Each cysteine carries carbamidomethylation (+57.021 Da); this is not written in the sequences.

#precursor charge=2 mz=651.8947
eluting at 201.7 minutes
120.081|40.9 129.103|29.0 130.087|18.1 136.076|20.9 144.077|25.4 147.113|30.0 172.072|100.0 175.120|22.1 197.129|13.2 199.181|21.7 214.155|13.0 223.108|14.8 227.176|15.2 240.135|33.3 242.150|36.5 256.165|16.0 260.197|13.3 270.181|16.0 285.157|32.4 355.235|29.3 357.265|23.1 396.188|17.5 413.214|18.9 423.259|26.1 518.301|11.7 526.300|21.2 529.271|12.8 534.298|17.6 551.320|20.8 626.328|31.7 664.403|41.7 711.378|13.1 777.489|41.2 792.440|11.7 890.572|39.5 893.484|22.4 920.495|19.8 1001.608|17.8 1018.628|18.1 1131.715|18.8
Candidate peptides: {"[Carbamyl]-QIQLLLQYLK": "confident, 99%"}
Molecular formula: C61H103N15O16 | Calculated mass: 1301.7707 Da | Intensity explained: 71% | Protein: Integrator complex subunit 7 (INTS7, Q9NVH2) | Residues: 252-261 | Precursor neutral mass: 1301.775 Da | Order not fixed by the main ion series: none
Peaks accounted for: y1 147.113, y2 260.197, y3 423.259, y4 551.320, y5 664.403, y6 777.489, y7 890.572, y8 1018.628, y9 1131.715, b1 172.072, b2 285.157, b3 413.214, b4 526.300, y1-H2O 129.103, y1-NH3 130.087, y4-NH3 534.298, y8-NH3 1001.608, b3-NH3 396.188, a1 144.077, LL-CO internal 199.181, IQ-CO internal 214.155, LL internal 227.176, IQ internal 242.150, IQL internal 355.235, LLQY internal 518.301, imm. Y 136.076

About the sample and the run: Organism(s): Homo sapiens. The sample: run type: fraction series; strain: HEK293; material: cells; dose: 250 µg peptide; fraction: 05. The sample was digested using trypsin. Note that fragmentation was by HCD.